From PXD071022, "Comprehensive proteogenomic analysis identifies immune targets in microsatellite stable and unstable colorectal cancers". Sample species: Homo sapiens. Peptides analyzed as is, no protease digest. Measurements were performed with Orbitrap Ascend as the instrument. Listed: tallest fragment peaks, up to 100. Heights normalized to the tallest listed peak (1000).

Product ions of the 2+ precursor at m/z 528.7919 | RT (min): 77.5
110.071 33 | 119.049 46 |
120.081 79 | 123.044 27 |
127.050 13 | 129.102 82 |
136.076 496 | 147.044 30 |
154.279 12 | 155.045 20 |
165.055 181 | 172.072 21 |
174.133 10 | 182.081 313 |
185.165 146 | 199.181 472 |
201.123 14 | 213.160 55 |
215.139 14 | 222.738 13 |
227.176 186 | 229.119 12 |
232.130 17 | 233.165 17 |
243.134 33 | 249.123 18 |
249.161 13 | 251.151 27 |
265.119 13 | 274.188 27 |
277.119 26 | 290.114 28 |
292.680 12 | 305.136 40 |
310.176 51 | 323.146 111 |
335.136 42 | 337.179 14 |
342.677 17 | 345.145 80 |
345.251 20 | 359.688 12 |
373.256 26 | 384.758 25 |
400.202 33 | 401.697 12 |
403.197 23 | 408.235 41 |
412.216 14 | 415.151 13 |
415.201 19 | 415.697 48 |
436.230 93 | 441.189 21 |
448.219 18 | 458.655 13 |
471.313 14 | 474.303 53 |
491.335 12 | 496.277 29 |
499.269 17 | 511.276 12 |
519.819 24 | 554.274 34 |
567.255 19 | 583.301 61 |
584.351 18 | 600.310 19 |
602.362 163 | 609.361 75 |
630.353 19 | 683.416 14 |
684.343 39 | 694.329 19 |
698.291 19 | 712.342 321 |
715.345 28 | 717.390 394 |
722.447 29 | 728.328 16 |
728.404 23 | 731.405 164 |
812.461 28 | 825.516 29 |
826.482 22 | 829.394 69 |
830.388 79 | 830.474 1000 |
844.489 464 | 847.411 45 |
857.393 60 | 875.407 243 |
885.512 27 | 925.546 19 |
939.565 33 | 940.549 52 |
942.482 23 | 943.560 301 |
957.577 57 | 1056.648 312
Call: GNYLISVKY [0.90]
Modifications: none; Formula: C50H77N11O14; Share of listed intensity explained: 14%; Cleavages seen: 6 of 8; Precursor neutral mass: 1055.569 Da; Order not shown by the fragments: G1-N2, S6-V7
Identified fragments: immonium Y = 136.076, b2-NH3 = 155.045, b2 = 172.072, y1 = 182.081, y2 = 310.176, b3 = 335.136, b4 = 448.219, y4 = 496.277, y5 = 609.361, y6 = 722.447, y7 = 885.512